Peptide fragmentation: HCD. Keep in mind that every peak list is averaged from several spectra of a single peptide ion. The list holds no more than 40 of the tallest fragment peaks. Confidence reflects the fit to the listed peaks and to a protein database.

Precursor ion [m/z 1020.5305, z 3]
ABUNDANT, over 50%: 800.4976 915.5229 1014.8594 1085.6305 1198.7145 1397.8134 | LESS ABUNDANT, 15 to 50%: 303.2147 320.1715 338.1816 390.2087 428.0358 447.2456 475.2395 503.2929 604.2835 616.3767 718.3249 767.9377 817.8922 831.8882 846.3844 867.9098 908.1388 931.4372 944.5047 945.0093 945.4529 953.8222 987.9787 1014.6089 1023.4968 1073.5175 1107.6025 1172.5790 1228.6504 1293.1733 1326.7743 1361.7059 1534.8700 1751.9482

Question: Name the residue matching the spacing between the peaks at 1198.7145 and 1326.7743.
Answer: The spacing of 128.0598 matches glutamine (Q), whose residue mass is 128.0586.

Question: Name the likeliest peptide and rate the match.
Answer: ISHHENQVQVHSEHAQLAVDALLIASGR [99%]

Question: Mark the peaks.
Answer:
390.2087,y4
503.2929,y5
616.3767,y6
800.4976,y8
915.5229,y9
1085.6305,y11
1198.7145,y12
1326.7743,y13
1397.8134,y14
1534.8700,y15
767.9377,y15^2
944.5047,y18^2
1107.6025,y21^2
1228.6504,y23^2
1293.1733,y24^2
1361.7059,y25^2
908.1388,y25^3
953.8222,y26^3
338.1816,b3
475.2395,b4
604.2835,b5
718.3249,b6
846.3844,b7
945.4529,b8
1073.5175,b9
1172.5790,b10
831.8882,b14^2
931.4372,b16^2
987.9787,b17^2
1023.4968,b18^2
320.1715,b3-H2O
447.2456,a4
1014.8594,precursor-NH3^3
945.0093,y18^2 13C